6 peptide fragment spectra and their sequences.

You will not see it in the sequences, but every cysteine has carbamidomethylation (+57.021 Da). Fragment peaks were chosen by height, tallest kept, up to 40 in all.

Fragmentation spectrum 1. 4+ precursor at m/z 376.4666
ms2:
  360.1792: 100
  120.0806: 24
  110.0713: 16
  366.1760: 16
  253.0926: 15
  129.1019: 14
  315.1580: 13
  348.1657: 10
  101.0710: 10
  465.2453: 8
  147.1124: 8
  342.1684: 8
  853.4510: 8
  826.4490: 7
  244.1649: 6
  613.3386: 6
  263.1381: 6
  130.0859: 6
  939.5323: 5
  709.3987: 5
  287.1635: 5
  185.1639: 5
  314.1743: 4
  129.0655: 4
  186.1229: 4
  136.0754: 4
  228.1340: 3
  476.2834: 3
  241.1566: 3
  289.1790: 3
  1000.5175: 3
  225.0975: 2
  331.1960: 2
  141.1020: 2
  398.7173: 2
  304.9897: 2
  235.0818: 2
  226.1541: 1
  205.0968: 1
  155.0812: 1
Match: HDIVVINVHSNKK
Reliability: confident
Modified residues: none
Calculated monoisotopic mass: 1501.8365 Da
Precursor mass error: +0.5 ppm
Matched intensity: 34%
Cleavages seen: 8 of 12
Protein: Aspartokinase (DASC09_037710, A0AAV5QNZ9)
Precursor neutral mass: 1501.837 Da
Order not shown by the fragments: H1-D2, N7-V8, S10-K12
Peak assignments:
  147.1124 y1 +K
  476.2834 y4 +SNK
  613.3386 y5 +H
  826.4490 y7 +NV
  939.5323 y8 +I
  253.0926 b2 +HD
  366.1760 b3 +I
  465.2453 b4 +V
  129.1019 y1-H2O
  130.0859 y1-NH3
  235.0818 b2-H2O
  348.1657 b3-H2O
  225.0975 a2
  110.0713 immonium H

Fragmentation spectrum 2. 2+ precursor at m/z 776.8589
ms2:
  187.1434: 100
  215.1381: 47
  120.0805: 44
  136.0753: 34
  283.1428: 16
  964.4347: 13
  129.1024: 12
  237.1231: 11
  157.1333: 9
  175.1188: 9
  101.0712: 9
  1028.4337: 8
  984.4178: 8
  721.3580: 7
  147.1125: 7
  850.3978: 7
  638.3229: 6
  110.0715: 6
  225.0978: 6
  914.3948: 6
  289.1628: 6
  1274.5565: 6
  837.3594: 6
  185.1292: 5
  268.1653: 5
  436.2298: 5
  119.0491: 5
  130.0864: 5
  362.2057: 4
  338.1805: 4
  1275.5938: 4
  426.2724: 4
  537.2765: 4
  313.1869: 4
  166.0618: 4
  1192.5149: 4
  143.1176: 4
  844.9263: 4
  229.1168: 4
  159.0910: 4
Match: TIFYNEM(ox)TTFNR
Reliability: confident
Modified residues: oxidation on M7
Calculated monoisotopic mass: 1551.7028 Da
Precursor mass error: +0.3 ppm
Matched intensity: 63%
Cleavages seen: 9 of 11
Protein: Bifunctional hydroxyacyl-CoA dehydrogenase/enoyl-CoA hydratase (DASC09_022300, A0AAV5QK79)
Precursor neutral mass: 1551.703 Da
Order not shown by the fragments: T1-I2, E6-M7
Peak assignments:
  175.1188 y1 +R
  289.1628 y2 +N
  436.2298 y3 +F
  537.2765 y4 +T
  638.3229 y5 +T
  914.3948 y7 +EM(ox)
  1028.4337 y8 +N
  215.1381 b2 +TI
  362.2057 b3 +F
  721.3580 y6-CH4SO
  850.3978 y7-CH4SO
  187.1434 a2
  120.0805 immonium F
  136.0753 immonium Y

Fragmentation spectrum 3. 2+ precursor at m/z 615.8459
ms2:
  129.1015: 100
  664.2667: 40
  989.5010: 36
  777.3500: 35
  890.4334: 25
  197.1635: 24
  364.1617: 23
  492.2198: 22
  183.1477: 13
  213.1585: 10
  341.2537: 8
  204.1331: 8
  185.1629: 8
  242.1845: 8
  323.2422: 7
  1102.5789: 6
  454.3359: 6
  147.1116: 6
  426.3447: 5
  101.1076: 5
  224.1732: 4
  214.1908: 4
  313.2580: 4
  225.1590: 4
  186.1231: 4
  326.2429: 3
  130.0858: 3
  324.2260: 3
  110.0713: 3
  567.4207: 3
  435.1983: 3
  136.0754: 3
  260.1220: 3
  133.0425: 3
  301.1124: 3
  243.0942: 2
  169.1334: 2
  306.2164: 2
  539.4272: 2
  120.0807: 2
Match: KIVILGDGACGK
Reliability: confident
Modified residues: only the fixed ones
Calculated monoisotopic mass: 1229.6802 Da
Precursor mass error: -2.4 ppm
Matched intensity: 87%
Cleavages seen: 10 of 11
Protein: GTP-binding protein RHO3 (DASC09_061650, A0AAV5QWJ6)
Precursor neutral mass: 1229.677 Da
Order not shown by the fragments: G6-D7
Peak assignments:
  147.1116 y1 +K
  204.1331 y2 +G
  364.1617 y3 +C
  435.1983 y4 +A
  492.2198 y5 +G
  664.2667 y7 +GD
  777.3500 y8 +L
  890.4334 y9 +I
  989.5010 y10 +V
  1102.5789 y11 +I
  242.1845 b2 +KI
  341.2537 b3 +V
  454.3359 b4 +I
  567.4207 b5 +L
  129.1015 y1-H2O
  130.0858 y1-NH3
  186.1231 y2-H2O
  224.1732 b2-H2O
  225.1590 b2-NH3
  323.2422 b3-H2O
  324.2260 b3-NH3
  101.1076 a1
  214.1908 a2
  313.2580 a3
  539.4272 a5
  185.1629 int. IV-CO
  213.1585 int. IV
  301.1124 int. GDGA
  326.2429 int. IVI
  133.0425 immonium C(cam)

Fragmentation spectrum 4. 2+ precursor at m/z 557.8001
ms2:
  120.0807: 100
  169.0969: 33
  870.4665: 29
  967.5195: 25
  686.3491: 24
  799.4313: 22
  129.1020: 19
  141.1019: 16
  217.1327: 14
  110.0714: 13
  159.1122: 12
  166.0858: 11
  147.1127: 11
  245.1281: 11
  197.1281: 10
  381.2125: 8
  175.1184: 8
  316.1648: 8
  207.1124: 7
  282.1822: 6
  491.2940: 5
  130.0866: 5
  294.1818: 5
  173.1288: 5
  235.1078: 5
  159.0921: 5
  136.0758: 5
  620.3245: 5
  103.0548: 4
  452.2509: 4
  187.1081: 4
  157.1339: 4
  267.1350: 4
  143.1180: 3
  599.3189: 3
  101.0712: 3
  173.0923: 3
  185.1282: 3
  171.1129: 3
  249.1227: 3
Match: FPAISFASFK
Reliability: confident
Modified residues: none
Calculated monoisotopic mass: 1113.5859 Da
Precursor mass error: -0.2 ppm
Matched intensity: 78%
Cleavages seen: 9 of 9
Protein: Cleavage/polyadenylation factor (DASC09_016100, A0AAV5QH75)
Precursor neutral mass: 1113.586 Da
Order not shown by the fragments: none
Peak assignments:
  147.1127 y1 +K
  294.1818 y2 +F
  381.2125 y3 +S
  452.2509 y4 +A
  599.3189 y5 +F
  686.3491 y6 +S
  799.4313 y7 +I
  870.4665 y8 +A
  967.5195 y9 +P
  245.1281 b2 +FP
  316.1648 b3 +A
  129.1020 y1-H2O
  130.0866 y1-NH3
  217.1327 a2
  141.1019 int. PA-CO
  157.1339 int. AI-CO
  169.0969 int. PA
  185.1282 int. AI
  207.1124 int. SF-CO
  235.1078 int. SF
  282.1822 int. PAI
  120.0807 immonium F

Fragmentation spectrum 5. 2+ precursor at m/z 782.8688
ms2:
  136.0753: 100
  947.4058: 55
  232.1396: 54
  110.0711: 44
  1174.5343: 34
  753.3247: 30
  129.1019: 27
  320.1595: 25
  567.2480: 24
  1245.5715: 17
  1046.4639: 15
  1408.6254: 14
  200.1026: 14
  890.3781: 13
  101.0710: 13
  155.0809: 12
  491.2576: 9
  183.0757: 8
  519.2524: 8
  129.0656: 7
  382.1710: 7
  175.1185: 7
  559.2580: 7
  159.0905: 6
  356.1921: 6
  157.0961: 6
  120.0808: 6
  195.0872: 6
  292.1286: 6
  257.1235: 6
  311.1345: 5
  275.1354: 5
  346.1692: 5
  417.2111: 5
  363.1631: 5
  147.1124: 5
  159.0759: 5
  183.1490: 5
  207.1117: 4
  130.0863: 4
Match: GVYAGAVGHWGYDGR
Reliability: confident
Modified residues: none
Calculated monoisotopic mass: 1563.7219 Da
Precursor mass error: +0.7 ppm
Matched intensity: 86%
Cleavages seen: 11 of 14
Protein: anthranilate synthase (DASC09_011710, A0AAV5QGK3)
Precursor neutral mass: 1563.723 Da
Order not shown by the fragments: G1-V2, G11-D13
Peak assignments:
  175.1185 y1 +R
  232.1396 y2 +G
  567.2480 y5 +GYD
  753.3247 y6 +W
  890.3781 y7 +H
  947.4058 y8 +G
  1046.4639 y9 +V
  559.2580 y10^2 +A
  1174.5343 y11 +G
  1245.5715 y12 +A
  1408.6254 y13 +Y
  157.0961 b2 +GV
  320.1595 b3 +Y
  519.2524 b6 +AGA
  129.1019 a2
  491.2576 a6
  101.0710 int. AG-CO
  129.0656 int. AG
  195.0872 int. GH
  200.1026 int. AGA
  292.1286 int. YAG
  363.1631 int. YAGA
  110.0711 immonium H
  136.0753 immonium Y
  159.0905 immonium W

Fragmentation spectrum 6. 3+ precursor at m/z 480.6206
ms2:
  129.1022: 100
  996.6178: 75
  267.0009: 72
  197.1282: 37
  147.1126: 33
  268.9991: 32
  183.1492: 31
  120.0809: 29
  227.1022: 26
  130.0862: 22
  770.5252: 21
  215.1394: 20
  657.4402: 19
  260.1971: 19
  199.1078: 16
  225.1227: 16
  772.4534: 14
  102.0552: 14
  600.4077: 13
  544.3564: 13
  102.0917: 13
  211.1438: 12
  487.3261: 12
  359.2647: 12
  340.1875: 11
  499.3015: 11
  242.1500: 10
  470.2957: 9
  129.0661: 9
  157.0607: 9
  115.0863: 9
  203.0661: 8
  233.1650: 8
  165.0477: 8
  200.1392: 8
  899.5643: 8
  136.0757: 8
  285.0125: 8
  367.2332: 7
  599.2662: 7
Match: IKPLSEGDIQVLK
Reliability: confident
Modified residues: none
Calculated monoisotopic mass: 1438.8395 Da
Precursor mass error: +0.3 ppm
Matched intensity: 31%
Cleavages seen: 6 of 12
Protein: 26S proteasome regulatory subunit 7 homolog (DASC09_010910, A0AAV5QGN8)
Precursor neutral mass: 1438.840 Da
Order not shown by the fragments: I1-E6, G7-D8
Peak assignments:
  147.1126 y1 +K
  260.1971 y2 +L
  359.2647 y3 +V
  487.3261 y4 +Q
  600.4077 y5 +I
  772.4534 y7 +GD
  129.1022 y1-H2O
  130.0862 y1-NH3
  470.2957 y4-NH3
  102.0552 immonium E

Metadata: Sample: Saccharomycopsis capsularis. Digestion was done with trypsin. These spectra were measured on Q Exactive. Fragments with a clear isotope pattern were recalculated as singly charged ions.